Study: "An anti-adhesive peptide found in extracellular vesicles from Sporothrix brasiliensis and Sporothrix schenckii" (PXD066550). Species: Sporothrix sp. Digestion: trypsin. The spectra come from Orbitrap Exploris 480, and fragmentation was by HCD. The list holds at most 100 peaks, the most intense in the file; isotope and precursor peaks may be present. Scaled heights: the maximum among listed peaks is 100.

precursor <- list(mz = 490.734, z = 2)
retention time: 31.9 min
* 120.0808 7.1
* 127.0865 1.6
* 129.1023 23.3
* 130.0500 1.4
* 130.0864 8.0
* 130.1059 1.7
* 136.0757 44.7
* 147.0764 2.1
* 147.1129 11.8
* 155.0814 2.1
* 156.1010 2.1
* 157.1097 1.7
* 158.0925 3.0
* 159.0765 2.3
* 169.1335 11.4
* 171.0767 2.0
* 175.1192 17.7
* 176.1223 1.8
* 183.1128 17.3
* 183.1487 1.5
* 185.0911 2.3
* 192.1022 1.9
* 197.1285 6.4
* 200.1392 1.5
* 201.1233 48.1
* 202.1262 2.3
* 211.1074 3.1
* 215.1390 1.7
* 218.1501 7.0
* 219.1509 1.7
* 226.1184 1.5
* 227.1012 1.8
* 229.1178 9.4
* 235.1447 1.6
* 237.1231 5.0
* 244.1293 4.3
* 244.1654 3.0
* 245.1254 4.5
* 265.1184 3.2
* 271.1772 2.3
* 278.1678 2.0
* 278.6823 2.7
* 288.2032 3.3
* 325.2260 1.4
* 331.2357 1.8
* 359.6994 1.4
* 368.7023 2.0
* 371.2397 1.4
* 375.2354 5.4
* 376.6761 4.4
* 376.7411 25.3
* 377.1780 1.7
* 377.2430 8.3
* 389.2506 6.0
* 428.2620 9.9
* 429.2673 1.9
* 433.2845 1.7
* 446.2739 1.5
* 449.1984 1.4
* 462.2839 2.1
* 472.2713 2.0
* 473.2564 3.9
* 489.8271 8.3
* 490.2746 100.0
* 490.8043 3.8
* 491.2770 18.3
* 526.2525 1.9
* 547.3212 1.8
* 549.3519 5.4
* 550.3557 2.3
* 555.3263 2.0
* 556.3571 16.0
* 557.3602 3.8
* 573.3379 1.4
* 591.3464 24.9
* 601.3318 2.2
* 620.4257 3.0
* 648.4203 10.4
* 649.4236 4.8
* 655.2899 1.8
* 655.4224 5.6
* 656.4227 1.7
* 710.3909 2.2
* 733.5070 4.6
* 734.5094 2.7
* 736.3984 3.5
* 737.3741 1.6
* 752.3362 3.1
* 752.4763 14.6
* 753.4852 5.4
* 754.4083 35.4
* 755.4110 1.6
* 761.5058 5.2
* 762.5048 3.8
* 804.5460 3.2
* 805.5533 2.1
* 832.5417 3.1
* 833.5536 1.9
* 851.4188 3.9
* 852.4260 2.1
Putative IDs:
- LDPESYEK, 0.85
- another sequence or form, 0.15
Molecular formula: C43H65N9O17
Theoretical neutral mass: 979.4498 Da
Cleavages seen: 4 of 7
Precursor neutral mass: 979.453 Da
Annotation: y1-H2O = 129.1023, y1-NH3 = 130.0864, y1-H2O isotope = 130.1059, imm Y = 136.0757, y1 = 147.1129, a2 = 201.1233, a2 isotope = 202.1262, b2-H2O = 211.1074, b2 = 229.1178, y6(2+) = 376.6761, y6(2+) isotope = 377.1780, y4 = 526.2525, y5 = 655.2899, y6 = 752.3362